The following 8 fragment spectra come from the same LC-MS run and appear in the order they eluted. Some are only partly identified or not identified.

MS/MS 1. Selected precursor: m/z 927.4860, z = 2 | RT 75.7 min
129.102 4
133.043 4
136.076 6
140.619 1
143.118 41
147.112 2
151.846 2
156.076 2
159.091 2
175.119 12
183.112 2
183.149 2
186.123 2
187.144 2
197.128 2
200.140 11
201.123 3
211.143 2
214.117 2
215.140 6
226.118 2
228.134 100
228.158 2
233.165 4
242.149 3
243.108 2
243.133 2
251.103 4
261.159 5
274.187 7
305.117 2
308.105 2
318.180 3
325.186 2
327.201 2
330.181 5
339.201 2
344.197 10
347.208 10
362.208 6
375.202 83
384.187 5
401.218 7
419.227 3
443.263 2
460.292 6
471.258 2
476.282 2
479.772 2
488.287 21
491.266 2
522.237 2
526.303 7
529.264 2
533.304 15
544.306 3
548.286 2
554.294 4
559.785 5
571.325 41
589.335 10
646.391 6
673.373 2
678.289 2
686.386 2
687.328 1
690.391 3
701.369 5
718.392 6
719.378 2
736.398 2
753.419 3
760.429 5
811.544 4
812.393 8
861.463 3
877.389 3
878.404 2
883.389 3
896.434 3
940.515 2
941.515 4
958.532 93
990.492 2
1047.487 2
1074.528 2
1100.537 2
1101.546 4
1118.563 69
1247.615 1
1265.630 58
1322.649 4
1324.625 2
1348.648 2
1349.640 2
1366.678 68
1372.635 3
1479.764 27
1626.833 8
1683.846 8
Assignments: y1 175.119, y2 274.187, y4 476.282, y5 533.304, y6 646.391, y7 760.429, y9 958.532, y9++ 479.772, y10 1118.563, y10++ 559.785, y11 1265.630, y12 1366.678, y13 1479.764, y14 1626.833, y15 1683.846, b2 228.134, b3 375.202, b4 488.287, b5 589.335, b6 736.398, b7 896.434, y9-H2O 940.515, y9-NH3++ 471.258, y10-NH3 1101.546, y11-H2O 1247.615, y12-NH3 1349.640, b5-H2O 571.325, b6-H2O 718.392, a1 143.118, a2 200.140, a3 347.208, a4 460.292, int TV-H2O 183.112, int LT-CO 187.144, int LT-H2O 197.128, int TV 201.123, int LT 215.140, int FL-CO 233.165, int FL 261.159, int FC(+57.02) 308.105, int GFL 318.180, int FLT-H2O 344.197, int FLT 362.208, int GFLT 419.227, int LTFC(+57.02) 522.237, C(cam) immonium 133.043
Suggested sequence: (+57.02)-LGFLTFC(+57.02)PTNLGTTVR 85% or something unlisted 15%
Chemical formula: C83H132N22O24S
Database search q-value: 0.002
Order not fixed by the main ion series: P8-T9

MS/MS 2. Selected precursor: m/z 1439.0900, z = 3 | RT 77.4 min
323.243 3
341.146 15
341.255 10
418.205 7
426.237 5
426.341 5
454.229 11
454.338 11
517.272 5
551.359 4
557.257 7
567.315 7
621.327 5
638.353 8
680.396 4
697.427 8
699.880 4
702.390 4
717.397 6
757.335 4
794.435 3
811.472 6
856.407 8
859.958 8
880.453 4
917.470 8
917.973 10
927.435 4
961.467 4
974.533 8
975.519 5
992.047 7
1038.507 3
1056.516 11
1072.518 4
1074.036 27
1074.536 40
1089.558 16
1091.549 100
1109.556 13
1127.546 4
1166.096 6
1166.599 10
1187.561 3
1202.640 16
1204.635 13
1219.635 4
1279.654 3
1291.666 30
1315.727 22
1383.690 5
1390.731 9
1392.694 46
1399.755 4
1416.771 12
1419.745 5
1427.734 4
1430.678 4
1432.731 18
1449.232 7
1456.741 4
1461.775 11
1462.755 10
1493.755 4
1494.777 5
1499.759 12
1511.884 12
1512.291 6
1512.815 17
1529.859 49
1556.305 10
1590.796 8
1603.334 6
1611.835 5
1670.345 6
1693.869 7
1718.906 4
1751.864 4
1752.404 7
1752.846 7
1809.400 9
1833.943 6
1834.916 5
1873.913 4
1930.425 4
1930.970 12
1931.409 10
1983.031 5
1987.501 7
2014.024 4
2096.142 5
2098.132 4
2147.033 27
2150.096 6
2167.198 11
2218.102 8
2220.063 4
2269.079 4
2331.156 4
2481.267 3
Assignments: y3 418.205, y4 517.272, y6 717.397, y7 880.453, y9 1091.549, y10 1204.635, y11 1291.666, y12 1390.731, y13 1461.775, y14 1590.796, y15 1718.906, y15++ 859.958, y16 1833.943, y16++ 917.470, y19++ 1074.036, y20 2218.102, y20++ 1109.556, y21 2331.156, y21++ 1166.096, y23++ 1279.654, y25++ 1392.694, y26++ 1449.232, y27++ 1499.759, y28++ 1556.305, b3 341.255, b4 454.338, b6 697.427, b7 811.472, b8 974.533, b9 1089.558, b10 1202.640, b11 1315.727, b12 1416.771, b13 1529.859, b17++ 992.047, b18 2096.142, b19 2167.198, y9-NH3 1074.536, y17-H2O 1930.970, y25-H2O++ 1383.690, b3-H2O 323.243, b5-NH3 551.359, b6-NH3 680.396, b7-NH3 794.435, b9-NH3 1072.518, b12-NH3 1399.755, b12-H2O++ 699.880, b13-NH3 1512.815, b29-NH3++ 1603.334, a4 426.341, parent-NH3+++ 1432.731, int PEN 341.146, int LPEN 454.229, int PTDDK 557.257, int PENIL 567.315, int PENILA 638.353, y16++ iso1 917.973, y21++ iso1 1166.599
Suggested sequence: KLVINENYDIITLPENILAPTDDKEAVSIPNYSLVENR picked at isotope +2 99%
Chemical formula: C192H310N48O64
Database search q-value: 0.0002
Order not fixed by the main ion series: K1-V3, N5-E6, P14-E15, N16-I17, P20-D22, P30-N31, S33-L34, E36-R38

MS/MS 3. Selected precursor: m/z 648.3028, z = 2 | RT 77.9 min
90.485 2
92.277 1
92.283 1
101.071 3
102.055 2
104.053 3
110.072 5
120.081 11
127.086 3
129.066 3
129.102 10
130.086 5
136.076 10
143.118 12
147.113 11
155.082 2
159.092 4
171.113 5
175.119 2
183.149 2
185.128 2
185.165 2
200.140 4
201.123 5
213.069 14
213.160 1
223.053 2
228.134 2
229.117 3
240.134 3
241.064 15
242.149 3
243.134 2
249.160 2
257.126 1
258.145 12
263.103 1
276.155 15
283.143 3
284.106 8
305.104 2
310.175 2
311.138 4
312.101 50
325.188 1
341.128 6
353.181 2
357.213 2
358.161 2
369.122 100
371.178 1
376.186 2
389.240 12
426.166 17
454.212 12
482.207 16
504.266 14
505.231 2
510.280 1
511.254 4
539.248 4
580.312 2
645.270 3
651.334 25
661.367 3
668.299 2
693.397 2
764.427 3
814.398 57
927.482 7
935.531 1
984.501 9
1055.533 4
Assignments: y1 147.113, y2 276.155, y3 389.240, y4 504.266, y5 651.334, y6 814.398, y7 927.482, y8 984.501, y9 1055.533, b2 241.064, b3 312.101, b4 369.122, b5 482.207, b6 645.270, y1-H2O 129.102, y1-NH3 130.086, y2-H2O 258.145, b2-H2O 223.053, a2 213.069, a3 284.106, a4 341.128, a5 454.212, int AG-CO 101.071, int AG 129.066, int GL-CO 143.118, int GL 171.113, int DI-CO 201.123, int DI 229.117, int AGL 242.149, int IE 243.134, int FD 263.103, int YF-CO 283.143, int YF 311.138, int DIE 358.161, int FDI 376.186, int YFD 426.166, int FDIE 505.231, int LYFD 539.248, E immonium 102.055, F immonium 120.081, Y immonium 136.076
Suggested sequence: C(+39.99)PAGLYFDIEK 75% or something unlisted 25%

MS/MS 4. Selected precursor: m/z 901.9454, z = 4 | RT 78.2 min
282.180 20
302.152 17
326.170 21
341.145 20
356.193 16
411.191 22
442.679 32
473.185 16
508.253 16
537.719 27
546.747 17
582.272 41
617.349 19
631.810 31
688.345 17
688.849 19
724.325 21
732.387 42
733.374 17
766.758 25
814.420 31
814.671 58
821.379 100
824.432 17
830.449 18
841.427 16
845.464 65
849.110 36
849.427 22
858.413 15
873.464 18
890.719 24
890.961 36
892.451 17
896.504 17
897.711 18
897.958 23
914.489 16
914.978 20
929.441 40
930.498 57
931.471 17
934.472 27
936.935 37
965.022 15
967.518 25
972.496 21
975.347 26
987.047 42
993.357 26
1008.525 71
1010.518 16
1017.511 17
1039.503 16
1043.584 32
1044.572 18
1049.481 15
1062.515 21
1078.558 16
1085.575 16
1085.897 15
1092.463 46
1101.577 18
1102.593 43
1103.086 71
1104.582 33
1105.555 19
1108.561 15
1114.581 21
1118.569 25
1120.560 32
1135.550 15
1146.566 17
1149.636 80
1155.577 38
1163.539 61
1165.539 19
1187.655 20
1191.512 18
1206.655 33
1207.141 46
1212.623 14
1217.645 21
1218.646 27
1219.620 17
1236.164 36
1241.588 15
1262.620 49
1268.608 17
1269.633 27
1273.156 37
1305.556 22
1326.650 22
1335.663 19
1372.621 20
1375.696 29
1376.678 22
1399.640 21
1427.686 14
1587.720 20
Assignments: y5 617.349, y6 732.387, y7 845.464, y8 1008.525, y9 1155.577, y10 1269.633, y11 1326.650, y12 1427.686, y13 1587.720, y16++ 936.935, b8 858.413, b9 929.441, b10++ 546.747, b11 1163.539, b11++ 582.272, b12 1262.620, b12++ 631.810, b13 1375.696, b13++ 688.345, y18-NH3++ 1049.481, a11 1135.550, int PDI 326.170, int IQN 356.193, int IDED 473.185, b13++ iso1 688.849
Suggested sequence: KPDIMADSAYAVLIQNPSTC(+57.02)TGNFYIDEDILK picked at isotope +2 95%
Chemical formula: C159H248N38O53S2
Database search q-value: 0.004
Order not fixed by the main ion series: K1-S8, I14-N16, P17-T19, E28-K32

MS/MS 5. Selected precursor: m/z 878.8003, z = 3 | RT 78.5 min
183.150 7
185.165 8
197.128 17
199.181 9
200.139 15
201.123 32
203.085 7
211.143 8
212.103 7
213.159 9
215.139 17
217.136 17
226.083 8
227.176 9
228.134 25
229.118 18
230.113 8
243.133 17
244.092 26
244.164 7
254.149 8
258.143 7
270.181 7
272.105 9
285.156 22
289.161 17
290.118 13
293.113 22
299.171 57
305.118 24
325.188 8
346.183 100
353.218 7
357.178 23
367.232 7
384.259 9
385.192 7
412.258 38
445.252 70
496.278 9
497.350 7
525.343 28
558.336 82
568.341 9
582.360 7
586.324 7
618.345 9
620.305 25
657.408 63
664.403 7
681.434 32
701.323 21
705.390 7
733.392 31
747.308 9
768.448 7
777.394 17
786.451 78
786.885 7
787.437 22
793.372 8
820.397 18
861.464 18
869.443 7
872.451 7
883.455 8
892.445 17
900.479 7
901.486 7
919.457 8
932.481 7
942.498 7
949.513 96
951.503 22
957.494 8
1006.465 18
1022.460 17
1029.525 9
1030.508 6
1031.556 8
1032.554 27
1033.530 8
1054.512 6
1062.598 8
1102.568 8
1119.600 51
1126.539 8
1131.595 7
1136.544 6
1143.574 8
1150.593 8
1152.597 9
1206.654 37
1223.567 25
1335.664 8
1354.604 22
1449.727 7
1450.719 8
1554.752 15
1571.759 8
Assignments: y2 289.161, y3 346.183, y4 445.252, y5 558.336, y6 657.408, y7 786.451, y8 949.513, y9 1062.598, y10 1119.600, y11 1206.654, y13 1449.727, b3 299.171, b4 412.258, b5 525.343, b6 582.360, b7 681.434, b8 768.448, y8-NH3 932.481, y10-NH3 1102.568, b7-NH3 664.403, b16-NH3 1554.752, a4 384.259, parent-H2O+++ 872.451, int VI-CO 185.165, int LI-CO 199.181, int SL 201.123, int VI 213.159, int LE-CO 215.139, int EN-H2O 226.083, int LI 227.176, int EV 229.118, int LE 243.133, int EN 244.092, int SGL 258.143, int IGV 270.181, int YE 293.113, int LEN 357.178, y13 iso1 1450.719
Suggested sequence: LGQLIGVSSSLENESGLYEVIVGNR picked at isotope +1 95%
Chemical formula: C114H189N31O40
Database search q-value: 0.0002
Order not fixed by the main ion series: L1-Q3, S9-E12, N13-E14, N24-R25

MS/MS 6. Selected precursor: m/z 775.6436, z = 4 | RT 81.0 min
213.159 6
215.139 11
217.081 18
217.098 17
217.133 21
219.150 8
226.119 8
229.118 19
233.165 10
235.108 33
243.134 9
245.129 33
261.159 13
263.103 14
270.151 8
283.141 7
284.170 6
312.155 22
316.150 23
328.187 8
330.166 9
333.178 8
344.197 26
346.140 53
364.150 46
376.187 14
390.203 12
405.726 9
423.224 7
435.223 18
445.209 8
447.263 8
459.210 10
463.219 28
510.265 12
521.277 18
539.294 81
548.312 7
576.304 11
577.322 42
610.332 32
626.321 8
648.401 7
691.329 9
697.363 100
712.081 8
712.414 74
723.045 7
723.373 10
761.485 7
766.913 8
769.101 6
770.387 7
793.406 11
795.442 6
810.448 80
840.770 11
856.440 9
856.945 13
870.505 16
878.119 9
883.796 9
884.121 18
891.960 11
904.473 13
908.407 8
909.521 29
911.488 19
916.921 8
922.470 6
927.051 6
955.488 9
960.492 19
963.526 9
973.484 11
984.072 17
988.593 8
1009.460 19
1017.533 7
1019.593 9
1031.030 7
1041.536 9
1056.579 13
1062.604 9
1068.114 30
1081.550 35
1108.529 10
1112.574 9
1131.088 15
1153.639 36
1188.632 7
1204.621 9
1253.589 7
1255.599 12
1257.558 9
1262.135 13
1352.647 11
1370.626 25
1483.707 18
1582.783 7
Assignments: y2 284.170, y5 539.294, y5++ 270.151, y6 610.332, y7 697.363, y8 810.448, y8++ 405.726, y9 909.521, y10 1056.579, y11 1153.639, y11++ 577.322, y19++ 1031.030, y20++ 1081.550, y21++ 1131.088, y22++ 1204.621, y23++ 1262.135, y26+++ 955.488, b2 235.108, b3 364.150, b4 463.219, b5 576.304, b6 691.329, b16++ 916.921, b2-H2O 217.098, b3-H2O 346.140, b4-H2O 445.209, b16-NH3++ 908.407, a4 435.223, a5 548.312, int VL 213.159, int LE-CO 215.139, int SE 217.081, int PF-CO 217.133, int EV 229.118, int LE 243.134, int PF 245.129, int DF 263.103, int SEV 316.150, int VLD 328.187, int PFV 344.197, int LDF 376.187, int FVLS 447.263
Suggested sequence: FSEVLDFVTDNLEHEGLPFVLSAPTGHK picked at isotope +1 99%
Chemical formula: C142H212N34O44
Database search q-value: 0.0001
Order not fixed by the main ion series: F1-S2, D10-G16, P24-G26, H27-K28

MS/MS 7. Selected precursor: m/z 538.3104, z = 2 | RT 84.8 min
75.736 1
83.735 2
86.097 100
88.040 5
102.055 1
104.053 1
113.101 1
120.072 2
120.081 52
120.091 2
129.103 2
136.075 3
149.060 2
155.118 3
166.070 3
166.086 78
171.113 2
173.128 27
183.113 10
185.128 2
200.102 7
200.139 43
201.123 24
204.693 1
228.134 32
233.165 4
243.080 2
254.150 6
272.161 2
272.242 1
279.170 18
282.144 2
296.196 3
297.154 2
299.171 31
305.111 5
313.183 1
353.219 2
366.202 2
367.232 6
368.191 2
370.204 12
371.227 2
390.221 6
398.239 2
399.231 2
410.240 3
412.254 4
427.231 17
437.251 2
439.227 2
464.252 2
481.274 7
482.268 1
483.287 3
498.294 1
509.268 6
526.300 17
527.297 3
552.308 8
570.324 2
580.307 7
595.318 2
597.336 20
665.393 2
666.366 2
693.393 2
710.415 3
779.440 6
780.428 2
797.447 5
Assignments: y1 166.086, y2 279.170, y3 366.202, b2 228.134, b3 299.171, b4 427.231, b5 526.300, b6 597.336, b7 710.415, b8 797.447, b3-NH3 282.144, b5-NH3 509.268, b6-NH3 580.307, b7-NH3 693.393, b8-H2O 779.440, b8-NH3 780.428, a2 200.139, int VA 171.113, int IS-CO 173.128, int IS-H2O 183.113, int IA 185.128, int AQ 200.102, int IS 201.123, int AIS-H2O 254.150, int AIS 272.161, int VAIS 371.227, int IAQV 412.254, L/I immonium 86.097, F immonium 120.081
Suggested sequence: NIAQVAISLF 99%
Chemical formula: C50H82N12O14
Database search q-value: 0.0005
Order not fixed by the main ion series: N1-I2

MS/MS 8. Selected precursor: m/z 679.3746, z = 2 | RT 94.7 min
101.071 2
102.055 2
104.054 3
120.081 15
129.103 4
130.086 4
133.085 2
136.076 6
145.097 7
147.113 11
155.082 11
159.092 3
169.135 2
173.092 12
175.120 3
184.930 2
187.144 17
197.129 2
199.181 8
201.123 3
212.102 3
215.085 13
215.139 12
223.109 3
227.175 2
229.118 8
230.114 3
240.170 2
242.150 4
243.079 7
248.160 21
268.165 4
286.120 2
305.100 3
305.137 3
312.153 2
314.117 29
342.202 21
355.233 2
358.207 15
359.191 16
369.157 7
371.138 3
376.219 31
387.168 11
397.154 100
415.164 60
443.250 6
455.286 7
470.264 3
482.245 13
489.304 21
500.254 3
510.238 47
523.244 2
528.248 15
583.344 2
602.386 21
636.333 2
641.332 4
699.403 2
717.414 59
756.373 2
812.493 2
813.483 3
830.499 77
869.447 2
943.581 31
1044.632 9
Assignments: y1 147.113, y2 248.160, y3 376.219, y4 489.304, y5 602.386, y6 717.414, y7 830.499, y8 943.581, y9 1044.632, b2 243.079, b3 314.117, b4 415.164, b5 528.248, b6 641.332, b8 869.447, y1-H2O 129.103, y1-NH3 130.086, y3-H2O 358.207, y3-NH3 359.191, y6-H2O 699.403, y7-H2O 812.493, b4-H2O 397.154, b5-H2O 510.238, a2 215.085, a3 286.120, a4 387.168, a5 500.254, int AT-CO 145.097, int AT-H2O 155.082, int AT 173.092, int TL-CO 187.144, int TL-H2O 197.129, int LL-CO 199.181, int LD-CO 201.123, int QT-H2O 212.102, int TL 215.139, int LL 227.175, int LD 229.118, int QT 230.114, int IQ 242.150, int LLD 342.202, int LIQ 355.233, int TLLD 443.250, int LLDL 455.286, int DLIQ 470.264, Q immonium 101.071
Suggested sequence: C(+39.99)VATLLDLIQTK 75% or something unlisted 25%

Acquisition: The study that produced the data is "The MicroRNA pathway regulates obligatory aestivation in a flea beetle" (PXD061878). The sample analysed here came from Psylliodes chrysocephalus. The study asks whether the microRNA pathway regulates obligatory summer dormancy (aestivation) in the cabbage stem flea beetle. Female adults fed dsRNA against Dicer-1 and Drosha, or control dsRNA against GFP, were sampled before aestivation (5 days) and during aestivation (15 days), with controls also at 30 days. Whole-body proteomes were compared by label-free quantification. The sample: material: whole body, adult females (pool of 4). Protease for the digest: trypsin. Acquired on Q Exactive with HCD.